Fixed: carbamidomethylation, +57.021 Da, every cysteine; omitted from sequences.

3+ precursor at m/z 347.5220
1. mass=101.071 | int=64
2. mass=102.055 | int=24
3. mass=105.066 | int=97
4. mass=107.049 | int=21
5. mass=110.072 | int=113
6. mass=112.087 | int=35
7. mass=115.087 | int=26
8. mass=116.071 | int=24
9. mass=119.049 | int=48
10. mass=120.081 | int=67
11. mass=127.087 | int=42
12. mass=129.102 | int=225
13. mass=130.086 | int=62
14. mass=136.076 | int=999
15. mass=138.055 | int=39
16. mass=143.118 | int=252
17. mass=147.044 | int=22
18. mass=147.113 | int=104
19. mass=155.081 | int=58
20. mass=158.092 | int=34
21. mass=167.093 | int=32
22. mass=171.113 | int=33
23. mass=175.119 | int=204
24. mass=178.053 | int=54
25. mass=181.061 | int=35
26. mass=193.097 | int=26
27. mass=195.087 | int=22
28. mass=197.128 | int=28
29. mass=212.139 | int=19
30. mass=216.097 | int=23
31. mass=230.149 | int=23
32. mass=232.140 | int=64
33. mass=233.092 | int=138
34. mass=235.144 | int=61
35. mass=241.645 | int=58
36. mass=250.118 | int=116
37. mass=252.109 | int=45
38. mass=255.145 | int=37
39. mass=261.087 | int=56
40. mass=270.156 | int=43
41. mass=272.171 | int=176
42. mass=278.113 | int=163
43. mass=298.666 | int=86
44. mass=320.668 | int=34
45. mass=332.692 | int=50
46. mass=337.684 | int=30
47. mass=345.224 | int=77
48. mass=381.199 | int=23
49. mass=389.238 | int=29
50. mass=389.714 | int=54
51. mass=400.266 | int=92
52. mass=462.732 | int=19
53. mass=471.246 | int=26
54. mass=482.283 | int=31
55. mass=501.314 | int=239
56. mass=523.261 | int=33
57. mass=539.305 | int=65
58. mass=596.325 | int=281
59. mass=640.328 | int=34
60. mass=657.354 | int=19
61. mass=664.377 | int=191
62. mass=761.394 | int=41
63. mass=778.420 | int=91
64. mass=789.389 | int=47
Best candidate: VYNYTKPR
Estimated probability: 0.99
Also possible: none found
Elemental formula: C48H73N13O13
Precursor error: -0.9 ppm
Bond coverage: 7 of 7
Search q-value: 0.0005
Measured neutral mass: 1039.544 Da
Order taken from the database: none
Annotated peaks: 175.119 y1+, 272.171 y2+, 400.266 y3+, 501.314 y4+, 664.377 y5+, 332.692 y5++, 778.420 y6+, 389.714 y6++, 471.246 y7++, 158.092 y1-NH3+, 255.145 y2-NH3+, 761.394 y6-NH3+, 381.199 y6-NH3++, 462.732 y7-NH3++, 235.144 a2+, 212.139 internal-TK-H2O, 230.149 internal-TK, 250.118 internal-YN-CO, 278.113 internal-YN, 112.087 imm(R-NH3), 136.076 imm(Y)

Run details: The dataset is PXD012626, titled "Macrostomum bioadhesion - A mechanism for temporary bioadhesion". Organism(s): Macrostomum lignano. Recorded for this sample: strain: DV1; material: adhesive footprints. Proteins were cut into peptides with trypsin. These are HCD spectra acquired on Q Exactive.